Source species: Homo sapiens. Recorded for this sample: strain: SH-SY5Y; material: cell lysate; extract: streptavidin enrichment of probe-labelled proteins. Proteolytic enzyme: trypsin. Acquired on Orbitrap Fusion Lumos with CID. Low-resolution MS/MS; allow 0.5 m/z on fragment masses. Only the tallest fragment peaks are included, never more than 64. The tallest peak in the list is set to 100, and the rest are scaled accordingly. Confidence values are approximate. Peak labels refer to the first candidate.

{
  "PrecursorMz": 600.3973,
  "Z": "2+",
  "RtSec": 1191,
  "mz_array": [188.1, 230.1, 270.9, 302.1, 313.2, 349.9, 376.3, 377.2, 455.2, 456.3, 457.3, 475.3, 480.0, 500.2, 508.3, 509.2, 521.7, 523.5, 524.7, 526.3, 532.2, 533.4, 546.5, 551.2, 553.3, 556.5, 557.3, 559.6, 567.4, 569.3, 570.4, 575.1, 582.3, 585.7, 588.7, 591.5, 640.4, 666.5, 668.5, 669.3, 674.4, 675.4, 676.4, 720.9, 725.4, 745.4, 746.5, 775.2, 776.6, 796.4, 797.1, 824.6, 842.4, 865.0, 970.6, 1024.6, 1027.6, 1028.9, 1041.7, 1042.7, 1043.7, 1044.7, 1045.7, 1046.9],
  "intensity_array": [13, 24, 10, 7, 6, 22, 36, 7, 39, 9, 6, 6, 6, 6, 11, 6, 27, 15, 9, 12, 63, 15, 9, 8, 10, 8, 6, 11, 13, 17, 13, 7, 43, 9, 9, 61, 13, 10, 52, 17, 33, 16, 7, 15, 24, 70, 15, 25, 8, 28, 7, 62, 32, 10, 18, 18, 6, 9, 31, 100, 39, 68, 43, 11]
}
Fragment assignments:
745.4 y6
532.2 y3
824.6 b7
591.5 parent-H2O++
668.5 b5
455.2 b2
376.3 y1
674.4 y5
842.4 y7
725.4 b6
569.3 a4
669.3 b5 isotope
675.4 y5 isotope
533.4 y3 isotope
746.5 y6 isotope
640.4 a5
526.3 b3
508.3 b3-H2O
456.3 b2 isotope
377.2 y1 isotope
302.1 y4++
475.3 y2
Proposed peptides:
#1 K[+229.1629]PAAAGVK[+229.1629] (confidence 0.95)
PTMs: a TMT 6/10/11-plex tag on K1 and a TMT 6/10/11-plex tag on K8; Chemical formula: C49[13C]8H100N12[15N]2O13; Precursor mass error: -0.2 ppm; Explained intensity: 45%; Backbone bonds with an ion: 7 of 7; Protein: Histone H1.5 (H1-5, P16401); Location: 161-168; Measured neutral mass: 1198.780 Da; Residues whose order the peaks leave open: none